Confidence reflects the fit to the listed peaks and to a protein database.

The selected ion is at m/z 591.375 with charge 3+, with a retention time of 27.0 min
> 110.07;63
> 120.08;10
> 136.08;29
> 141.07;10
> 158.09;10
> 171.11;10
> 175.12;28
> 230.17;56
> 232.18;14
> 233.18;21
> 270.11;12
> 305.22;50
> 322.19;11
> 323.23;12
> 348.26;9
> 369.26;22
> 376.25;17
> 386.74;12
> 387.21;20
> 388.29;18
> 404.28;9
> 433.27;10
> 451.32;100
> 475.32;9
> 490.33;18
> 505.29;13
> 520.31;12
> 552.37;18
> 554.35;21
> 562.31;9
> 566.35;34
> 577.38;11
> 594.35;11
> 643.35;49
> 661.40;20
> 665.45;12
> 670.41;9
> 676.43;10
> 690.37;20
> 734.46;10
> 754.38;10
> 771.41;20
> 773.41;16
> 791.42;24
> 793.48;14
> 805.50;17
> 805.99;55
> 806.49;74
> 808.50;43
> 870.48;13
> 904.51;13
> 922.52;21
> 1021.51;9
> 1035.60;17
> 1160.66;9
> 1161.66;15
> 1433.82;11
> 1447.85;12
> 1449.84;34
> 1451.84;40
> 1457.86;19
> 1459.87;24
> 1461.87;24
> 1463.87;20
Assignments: tag ion = 305.22 | b_1++ = 369.26 | y_1 = 451.32 | b_3++ = 490.33 | b_4++ = 554.35 | y_2 = 566.35 | b_6++ = 661.40 | y_4 = 793.48 | y_5-H2O = 904.51 | y_5 = 922.52 | y_6 = 1035.60
Potential peptides:
1. (tmtpro)-K(tmtpro)IEQVDK(tmtpro)	secure
Modifications: a TMTpro tag on the N-terminus, a TMTpro tag on K1 and a TMTpro tag on K7
Chemical formula: C61[13C]21H141N13[15N]6O22
Bond coverage: 6 of 6
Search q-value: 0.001
Protein's organism: Homo sapiens
Order taken from the database: none

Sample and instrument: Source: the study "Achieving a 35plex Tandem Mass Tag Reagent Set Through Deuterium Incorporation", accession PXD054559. Organism of origin: Homo sapiens. Conditions of this sample: material: cells. Proteins were proteolysed with trypsin. Precursor fragmentation: HCD.